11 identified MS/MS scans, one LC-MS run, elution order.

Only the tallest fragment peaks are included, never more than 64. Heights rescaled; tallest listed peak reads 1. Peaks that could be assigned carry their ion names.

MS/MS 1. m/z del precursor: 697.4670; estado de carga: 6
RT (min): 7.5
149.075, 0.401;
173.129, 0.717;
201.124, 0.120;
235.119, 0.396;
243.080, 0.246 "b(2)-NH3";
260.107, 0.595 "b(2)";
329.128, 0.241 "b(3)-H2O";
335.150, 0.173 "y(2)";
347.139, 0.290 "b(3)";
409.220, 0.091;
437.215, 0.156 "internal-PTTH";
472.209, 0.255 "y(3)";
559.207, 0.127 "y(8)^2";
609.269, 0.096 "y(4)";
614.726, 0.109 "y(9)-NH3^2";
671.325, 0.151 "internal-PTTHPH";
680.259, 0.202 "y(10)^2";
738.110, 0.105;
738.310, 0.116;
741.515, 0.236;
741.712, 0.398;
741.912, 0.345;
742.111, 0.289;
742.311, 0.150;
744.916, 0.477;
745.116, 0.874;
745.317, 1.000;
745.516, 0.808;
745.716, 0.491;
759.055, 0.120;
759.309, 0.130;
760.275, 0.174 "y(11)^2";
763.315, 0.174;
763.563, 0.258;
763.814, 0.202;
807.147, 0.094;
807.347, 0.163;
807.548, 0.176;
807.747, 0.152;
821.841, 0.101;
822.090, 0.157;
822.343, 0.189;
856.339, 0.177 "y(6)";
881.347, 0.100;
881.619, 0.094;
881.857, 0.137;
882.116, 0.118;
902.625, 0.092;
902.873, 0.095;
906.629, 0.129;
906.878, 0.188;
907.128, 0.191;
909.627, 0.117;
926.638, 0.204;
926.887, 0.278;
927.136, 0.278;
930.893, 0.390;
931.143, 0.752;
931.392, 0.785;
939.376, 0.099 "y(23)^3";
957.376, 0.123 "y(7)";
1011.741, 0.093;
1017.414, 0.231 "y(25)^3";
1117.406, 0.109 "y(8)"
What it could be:
  MQSLPTTHPHPHSSSRPQSHTSNQC[Carbamidomethyl]NQC[Carbamidomethyl]TC[Carbamidomethyl]SHHC[Carbamidomethyl]R | highly likely
Matched intensity: 22%
Cleavages seen: 12 of 34
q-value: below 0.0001
Order not fixed by the main ion series: M1-Q2, L4-H10, P11-H12, S13-Q24, N26-Q27, C30-S31, C34-R35

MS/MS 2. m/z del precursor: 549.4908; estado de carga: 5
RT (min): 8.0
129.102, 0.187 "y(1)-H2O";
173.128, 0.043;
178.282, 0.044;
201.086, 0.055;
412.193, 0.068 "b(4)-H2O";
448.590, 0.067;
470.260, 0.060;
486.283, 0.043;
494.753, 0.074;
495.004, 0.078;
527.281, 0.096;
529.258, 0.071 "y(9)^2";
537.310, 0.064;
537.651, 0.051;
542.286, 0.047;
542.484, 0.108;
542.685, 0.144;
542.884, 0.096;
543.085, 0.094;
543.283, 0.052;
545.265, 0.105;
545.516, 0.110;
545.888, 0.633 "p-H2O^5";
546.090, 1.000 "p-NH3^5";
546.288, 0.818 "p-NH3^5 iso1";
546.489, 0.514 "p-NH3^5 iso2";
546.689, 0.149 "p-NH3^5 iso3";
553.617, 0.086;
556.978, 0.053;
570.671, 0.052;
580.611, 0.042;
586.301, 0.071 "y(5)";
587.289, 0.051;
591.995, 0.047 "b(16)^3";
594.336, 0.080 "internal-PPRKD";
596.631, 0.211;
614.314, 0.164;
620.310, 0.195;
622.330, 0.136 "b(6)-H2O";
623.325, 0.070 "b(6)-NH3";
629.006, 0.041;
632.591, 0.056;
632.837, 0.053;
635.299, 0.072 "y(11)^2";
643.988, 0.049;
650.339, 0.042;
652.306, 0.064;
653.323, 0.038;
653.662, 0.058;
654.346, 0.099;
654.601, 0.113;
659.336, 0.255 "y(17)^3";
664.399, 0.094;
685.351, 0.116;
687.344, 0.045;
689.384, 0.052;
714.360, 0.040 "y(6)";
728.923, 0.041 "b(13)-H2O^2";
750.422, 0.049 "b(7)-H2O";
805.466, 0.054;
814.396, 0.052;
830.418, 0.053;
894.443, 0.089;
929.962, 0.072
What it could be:
  ESGRPIKPPRKDLPDSQQQHQSSK | highly likely
Matched intensity: 55%
Cleavages seen: 6 of 23
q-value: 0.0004
Order not fixed by the main ion series: E1-K7, P8-L13, P14-D15, H20-K24

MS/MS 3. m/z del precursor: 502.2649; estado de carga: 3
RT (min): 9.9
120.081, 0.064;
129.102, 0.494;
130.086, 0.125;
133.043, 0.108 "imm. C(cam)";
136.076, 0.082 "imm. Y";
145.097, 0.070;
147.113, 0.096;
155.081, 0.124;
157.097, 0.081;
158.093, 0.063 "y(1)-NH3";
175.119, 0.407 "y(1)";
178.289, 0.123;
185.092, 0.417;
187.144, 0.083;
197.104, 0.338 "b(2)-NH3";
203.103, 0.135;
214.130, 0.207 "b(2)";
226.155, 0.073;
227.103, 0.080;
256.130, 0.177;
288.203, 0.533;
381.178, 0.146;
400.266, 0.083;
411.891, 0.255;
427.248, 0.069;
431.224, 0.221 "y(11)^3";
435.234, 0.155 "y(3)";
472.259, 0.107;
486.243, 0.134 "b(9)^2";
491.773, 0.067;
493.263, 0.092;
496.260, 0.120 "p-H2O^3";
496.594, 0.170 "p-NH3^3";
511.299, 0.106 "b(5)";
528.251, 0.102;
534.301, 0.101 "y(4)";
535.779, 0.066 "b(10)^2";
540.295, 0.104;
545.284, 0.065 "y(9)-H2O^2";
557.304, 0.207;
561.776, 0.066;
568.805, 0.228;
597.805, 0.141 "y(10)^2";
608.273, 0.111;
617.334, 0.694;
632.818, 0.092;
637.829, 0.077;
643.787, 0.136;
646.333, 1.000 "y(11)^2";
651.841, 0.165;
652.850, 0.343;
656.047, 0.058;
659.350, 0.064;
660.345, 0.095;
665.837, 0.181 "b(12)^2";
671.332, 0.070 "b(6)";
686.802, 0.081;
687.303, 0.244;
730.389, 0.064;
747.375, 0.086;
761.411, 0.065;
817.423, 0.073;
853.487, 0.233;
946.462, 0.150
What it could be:
  GRPSIC[Carbamidomethyl]SGRVPYR | almost certain
Matched intensity: 35%
Cleavages seen: 7 of 12
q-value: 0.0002
Order not fixed by the main ion series: G1-R2, S4-I5, S7-R9, P11-Y12

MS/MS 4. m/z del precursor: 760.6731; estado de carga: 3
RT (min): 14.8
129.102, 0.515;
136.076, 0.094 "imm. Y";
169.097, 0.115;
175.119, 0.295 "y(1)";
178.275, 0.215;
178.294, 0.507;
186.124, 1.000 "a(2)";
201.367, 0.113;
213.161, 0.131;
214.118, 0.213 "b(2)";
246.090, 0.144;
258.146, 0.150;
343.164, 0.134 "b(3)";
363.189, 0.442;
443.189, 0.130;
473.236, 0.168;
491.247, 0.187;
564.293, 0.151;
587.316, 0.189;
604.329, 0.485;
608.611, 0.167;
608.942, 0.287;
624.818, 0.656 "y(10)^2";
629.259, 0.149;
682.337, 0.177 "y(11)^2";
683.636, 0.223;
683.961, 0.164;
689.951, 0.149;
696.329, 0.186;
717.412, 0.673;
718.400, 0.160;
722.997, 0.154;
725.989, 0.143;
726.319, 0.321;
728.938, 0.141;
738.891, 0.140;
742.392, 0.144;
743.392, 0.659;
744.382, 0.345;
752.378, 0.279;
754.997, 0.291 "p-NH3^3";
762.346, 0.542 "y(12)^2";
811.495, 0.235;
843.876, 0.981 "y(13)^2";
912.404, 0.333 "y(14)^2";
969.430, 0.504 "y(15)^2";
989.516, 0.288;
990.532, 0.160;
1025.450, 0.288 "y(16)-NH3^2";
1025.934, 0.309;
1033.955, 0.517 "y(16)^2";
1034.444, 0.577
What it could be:
  NVENHYC[Carbamidomethyl]DAC[Carbamidomethyl]QLSNRFPR | highly likely
Matched intensity: 38%
Cleavages seen: 8 of 17
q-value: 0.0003
Order not fixed by the main ion series: N1-V2, A9-P17

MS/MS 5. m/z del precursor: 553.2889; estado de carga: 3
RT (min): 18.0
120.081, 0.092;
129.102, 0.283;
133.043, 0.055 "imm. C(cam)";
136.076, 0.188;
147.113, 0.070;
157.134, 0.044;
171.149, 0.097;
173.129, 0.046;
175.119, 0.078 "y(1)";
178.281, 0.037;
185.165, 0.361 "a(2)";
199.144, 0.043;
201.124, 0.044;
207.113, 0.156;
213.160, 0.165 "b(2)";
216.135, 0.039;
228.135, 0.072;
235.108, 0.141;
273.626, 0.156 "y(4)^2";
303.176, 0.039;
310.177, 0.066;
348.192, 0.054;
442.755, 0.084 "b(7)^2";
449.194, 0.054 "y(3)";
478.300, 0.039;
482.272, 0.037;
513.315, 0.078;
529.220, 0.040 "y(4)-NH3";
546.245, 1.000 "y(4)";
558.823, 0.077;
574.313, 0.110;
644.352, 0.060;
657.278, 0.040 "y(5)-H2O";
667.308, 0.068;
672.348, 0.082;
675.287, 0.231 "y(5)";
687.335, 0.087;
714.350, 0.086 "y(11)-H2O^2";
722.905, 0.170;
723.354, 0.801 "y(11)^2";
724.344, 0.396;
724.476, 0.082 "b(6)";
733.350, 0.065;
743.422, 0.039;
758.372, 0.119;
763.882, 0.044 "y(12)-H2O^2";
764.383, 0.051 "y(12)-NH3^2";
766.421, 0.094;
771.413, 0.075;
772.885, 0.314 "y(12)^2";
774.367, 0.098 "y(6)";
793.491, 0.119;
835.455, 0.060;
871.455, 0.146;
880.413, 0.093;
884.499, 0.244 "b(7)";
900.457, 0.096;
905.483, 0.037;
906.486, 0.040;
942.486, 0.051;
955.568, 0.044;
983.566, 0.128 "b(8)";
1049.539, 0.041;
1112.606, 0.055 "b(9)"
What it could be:
  IVLRLEC[Carbamidomethyl]VEPNC[Carbamidomethyl]R | almost certain
Matched intensity: 52%
Cleavages seen: 8 of 12
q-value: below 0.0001
Order not fixed by the main ion series: L3-E6, N11-C12

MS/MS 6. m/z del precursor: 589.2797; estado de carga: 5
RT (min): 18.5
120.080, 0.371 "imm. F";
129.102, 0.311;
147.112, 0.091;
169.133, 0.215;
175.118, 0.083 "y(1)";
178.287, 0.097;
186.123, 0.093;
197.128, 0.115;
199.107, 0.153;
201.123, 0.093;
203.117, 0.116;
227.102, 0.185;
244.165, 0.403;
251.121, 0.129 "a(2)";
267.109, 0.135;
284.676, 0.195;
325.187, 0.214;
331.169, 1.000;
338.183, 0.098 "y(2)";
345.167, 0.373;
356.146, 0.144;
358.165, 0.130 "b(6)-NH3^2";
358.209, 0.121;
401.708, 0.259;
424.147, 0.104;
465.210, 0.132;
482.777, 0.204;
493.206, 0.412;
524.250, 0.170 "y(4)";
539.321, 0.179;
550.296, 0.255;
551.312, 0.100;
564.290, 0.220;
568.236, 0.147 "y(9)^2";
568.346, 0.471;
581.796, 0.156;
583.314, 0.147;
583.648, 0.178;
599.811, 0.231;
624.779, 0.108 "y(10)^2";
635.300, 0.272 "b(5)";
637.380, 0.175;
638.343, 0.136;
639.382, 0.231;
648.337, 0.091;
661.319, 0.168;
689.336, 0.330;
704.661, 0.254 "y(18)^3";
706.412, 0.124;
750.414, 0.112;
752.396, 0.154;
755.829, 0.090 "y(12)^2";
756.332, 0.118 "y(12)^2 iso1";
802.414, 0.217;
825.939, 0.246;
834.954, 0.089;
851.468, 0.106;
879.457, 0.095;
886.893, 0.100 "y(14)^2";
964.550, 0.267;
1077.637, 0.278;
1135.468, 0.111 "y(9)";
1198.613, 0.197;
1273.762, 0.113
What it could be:
  FMNKNPVGPGKYVFDIGC[Carbamidomethyl]EQHGEYR | highly likely
Matched intensity: 18%
Cleavages seen: 9 of 24
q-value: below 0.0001
Order not fixed by the main ion series: F1-N5, P6-V7, G8-K11, Y12-V13, F14-D15, G17-H21, G22-E23

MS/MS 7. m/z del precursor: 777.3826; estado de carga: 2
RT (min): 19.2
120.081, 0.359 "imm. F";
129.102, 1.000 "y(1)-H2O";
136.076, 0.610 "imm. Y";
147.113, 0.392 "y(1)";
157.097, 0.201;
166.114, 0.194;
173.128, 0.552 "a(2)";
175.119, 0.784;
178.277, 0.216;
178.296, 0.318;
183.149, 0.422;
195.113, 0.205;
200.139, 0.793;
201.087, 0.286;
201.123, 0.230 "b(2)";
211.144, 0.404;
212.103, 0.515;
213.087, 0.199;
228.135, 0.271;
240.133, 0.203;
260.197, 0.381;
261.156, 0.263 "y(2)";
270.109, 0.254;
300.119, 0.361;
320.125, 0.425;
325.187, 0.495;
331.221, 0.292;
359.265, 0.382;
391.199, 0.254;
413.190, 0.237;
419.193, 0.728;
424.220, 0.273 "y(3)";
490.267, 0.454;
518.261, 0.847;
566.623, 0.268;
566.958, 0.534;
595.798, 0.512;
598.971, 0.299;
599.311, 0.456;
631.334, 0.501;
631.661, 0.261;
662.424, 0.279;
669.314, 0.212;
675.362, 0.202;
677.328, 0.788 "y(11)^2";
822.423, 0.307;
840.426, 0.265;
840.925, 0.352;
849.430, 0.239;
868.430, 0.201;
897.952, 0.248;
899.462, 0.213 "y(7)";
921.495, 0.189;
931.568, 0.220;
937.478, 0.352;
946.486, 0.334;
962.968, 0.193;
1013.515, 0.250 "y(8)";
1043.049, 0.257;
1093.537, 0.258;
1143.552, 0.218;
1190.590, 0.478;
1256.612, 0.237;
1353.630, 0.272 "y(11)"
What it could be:
  SLPNENFQSLYNK | almost certain
Matched intensity: 22%
Cleavages seen: 6 of 12
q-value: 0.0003
Order not fixed by the main ion series: S1-L2, P3-E5, F7-L10

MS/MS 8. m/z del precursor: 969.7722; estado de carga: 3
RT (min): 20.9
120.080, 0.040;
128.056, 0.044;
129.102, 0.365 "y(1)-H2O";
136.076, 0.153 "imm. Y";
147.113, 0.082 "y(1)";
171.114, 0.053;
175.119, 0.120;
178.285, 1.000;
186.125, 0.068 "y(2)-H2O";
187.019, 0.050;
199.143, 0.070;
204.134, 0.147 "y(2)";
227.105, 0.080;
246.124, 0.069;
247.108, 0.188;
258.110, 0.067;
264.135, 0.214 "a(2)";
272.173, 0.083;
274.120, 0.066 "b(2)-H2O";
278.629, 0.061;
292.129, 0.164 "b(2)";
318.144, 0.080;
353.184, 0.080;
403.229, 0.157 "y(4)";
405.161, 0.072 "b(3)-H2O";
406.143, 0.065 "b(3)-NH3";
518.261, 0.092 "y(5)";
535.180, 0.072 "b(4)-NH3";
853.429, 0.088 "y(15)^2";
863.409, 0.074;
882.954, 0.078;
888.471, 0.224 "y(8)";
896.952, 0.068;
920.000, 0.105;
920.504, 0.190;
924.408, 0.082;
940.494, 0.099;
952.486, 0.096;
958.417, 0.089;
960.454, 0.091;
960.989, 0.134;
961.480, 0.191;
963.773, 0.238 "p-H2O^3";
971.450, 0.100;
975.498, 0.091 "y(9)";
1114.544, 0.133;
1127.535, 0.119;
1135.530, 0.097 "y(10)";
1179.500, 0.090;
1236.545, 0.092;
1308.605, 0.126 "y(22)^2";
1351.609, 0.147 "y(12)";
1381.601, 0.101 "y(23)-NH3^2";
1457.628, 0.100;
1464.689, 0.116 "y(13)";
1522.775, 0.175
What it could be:
  QYMEEENYDKIISEC[Carbamidomethyl]SKEIDAQGK | highly likely
Matched intensity: 41%
Cleavages seen: 11 of 23
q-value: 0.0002
Order not fixed by the main ion series: Q1-Y2, M3-D9, K10-I11, S13-E14, K17-I19, A21-Q22

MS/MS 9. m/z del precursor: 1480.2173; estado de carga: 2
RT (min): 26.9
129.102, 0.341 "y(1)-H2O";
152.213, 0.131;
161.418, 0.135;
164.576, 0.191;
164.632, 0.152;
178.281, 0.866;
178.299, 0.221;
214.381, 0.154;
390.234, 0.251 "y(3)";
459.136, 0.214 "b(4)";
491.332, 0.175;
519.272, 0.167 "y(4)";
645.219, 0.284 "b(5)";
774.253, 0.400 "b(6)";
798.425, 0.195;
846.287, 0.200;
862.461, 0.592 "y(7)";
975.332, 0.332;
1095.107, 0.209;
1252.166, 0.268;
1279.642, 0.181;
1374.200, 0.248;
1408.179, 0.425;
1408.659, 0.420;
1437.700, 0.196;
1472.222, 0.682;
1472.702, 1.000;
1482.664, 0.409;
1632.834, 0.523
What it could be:
  [Acetyl]-GDEDWEAEILKPHVSSYVPVFEKDK | highly likely
Matched intensity: 24%
Cleavages seen: 6 of 24
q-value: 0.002
Order not fixed by the main ion series: G1-D4, A7-V18, P19-F21, K23-K25

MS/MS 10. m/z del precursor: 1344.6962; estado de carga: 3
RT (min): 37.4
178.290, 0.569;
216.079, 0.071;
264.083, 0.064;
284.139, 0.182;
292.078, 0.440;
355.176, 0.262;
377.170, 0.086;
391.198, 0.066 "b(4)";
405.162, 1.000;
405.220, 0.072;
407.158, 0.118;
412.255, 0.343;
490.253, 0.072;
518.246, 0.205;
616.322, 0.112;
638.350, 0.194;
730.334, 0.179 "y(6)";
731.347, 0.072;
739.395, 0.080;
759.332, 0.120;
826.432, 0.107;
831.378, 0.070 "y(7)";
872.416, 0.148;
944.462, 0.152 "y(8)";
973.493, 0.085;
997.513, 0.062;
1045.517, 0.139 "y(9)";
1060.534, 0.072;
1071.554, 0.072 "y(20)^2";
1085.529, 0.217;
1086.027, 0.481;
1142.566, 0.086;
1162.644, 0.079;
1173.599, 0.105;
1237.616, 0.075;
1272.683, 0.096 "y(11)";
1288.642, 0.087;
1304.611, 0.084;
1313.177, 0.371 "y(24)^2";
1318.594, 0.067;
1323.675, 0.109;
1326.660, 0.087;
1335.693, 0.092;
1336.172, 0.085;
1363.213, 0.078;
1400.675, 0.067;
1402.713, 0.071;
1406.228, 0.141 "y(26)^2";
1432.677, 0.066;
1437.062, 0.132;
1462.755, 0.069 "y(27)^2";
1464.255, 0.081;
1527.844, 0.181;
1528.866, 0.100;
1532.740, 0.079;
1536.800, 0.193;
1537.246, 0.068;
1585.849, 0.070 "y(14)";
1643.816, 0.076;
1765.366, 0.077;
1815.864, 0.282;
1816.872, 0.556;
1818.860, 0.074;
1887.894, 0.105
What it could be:
  GLYGINEDVFLSVPC[Carbamidomethyl]ILGQNGISDVVKVTLTPEEEAR | highly likely
Matched intensity: 14%
Cleavages seen: 11 of 36
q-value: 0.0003
Order not fixed by the main ion series: G1-G4, I5-F10, S12-V13, P14-L17, G18-S23, D24-V26, K27-V28, P32-R37

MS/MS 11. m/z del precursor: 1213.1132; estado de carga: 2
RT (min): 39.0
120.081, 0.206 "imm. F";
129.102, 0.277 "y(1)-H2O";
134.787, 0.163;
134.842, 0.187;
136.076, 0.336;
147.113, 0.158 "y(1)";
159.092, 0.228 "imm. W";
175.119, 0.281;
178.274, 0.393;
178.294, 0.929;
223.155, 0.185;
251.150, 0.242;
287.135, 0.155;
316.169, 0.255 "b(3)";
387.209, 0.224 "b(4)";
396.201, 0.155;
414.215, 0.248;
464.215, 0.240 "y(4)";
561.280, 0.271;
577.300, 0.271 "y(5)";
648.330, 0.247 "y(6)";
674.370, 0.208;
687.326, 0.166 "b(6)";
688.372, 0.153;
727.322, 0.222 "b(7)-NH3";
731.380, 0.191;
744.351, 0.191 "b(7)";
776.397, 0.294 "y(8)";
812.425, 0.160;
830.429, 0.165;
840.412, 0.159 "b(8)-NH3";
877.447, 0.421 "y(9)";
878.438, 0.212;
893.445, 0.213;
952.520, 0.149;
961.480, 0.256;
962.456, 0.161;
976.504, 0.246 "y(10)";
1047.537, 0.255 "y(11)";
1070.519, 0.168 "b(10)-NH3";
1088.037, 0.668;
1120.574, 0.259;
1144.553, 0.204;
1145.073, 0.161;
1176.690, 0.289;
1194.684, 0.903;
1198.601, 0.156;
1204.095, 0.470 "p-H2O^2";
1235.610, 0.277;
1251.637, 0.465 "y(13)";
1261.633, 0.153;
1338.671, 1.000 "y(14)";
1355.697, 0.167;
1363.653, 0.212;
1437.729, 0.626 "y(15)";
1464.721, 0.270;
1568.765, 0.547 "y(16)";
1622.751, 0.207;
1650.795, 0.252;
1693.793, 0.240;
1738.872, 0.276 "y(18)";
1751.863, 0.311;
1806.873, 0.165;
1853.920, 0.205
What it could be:
  MLAAWNGLMVSGFAVTGAALGMEK | almost certain
Matched intensity: 42%
Cleavages seen: 16 of 23
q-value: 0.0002
Order not fixed by the main ion series: M1-A3, W5-N6, G12-F13, G17-A18, G21-E23

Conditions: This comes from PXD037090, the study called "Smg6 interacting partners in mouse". The sample was sourced from Mus musculus. Conditions of this sample: material: chromatoid body from testis; genotype: control (Smg6 floxed, Ngn3-Cre negative); extract: DDX4 immunoprecipitation (chromatoid body isolation). Digestion was done with trypsin. MS/MS on LTQ Orbitrap Elite, fragmentation by HCD.